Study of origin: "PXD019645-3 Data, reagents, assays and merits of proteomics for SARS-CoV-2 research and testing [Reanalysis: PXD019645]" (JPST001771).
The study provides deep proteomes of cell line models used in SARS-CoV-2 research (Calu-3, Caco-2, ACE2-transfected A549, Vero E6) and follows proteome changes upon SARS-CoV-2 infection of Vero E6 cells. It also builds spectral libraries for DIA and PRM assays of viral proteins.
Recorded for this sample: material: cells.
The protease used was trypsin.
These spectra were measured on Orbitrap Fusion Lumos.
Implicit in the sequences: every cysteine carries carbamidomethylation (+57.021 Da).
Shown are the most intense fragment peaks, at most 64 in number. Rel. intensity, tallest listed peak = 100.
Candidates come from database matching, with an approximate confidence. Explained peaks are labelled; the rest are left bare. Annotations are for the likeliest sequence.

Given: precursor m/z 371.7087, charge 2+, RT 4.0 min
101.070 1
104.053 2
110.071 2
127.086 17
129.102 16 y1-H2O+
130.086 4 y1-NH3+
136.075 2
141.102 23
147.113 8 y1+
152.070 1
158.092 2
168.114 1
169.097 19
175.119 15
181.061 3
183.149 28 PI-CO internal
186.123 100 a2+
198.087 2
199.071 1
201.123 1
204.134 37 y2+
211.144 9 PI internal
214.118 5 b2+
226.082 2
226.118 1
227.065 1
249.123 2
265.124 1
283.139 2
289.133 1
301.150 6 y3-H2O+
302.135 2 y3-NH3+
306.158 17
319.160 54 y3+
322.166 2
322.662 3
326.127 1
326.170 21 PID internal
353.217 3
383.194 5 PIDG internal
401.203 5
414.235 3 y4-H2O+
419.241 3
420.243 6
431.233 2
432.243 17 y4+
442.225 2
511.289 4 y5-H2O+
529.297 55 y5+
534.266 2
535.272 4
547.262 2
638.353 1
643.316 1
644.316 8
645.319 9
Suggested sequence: NVPIDGK
Est. probability: 0.99
Could also be: n/a
Chemical formula: C32H55N9O11
Calculated mass: 741.4021 Da
Intensity explained: 68%
Bond coverage: 5 of 6
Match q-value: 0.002
Order not fixed by the main ion series: N1-V2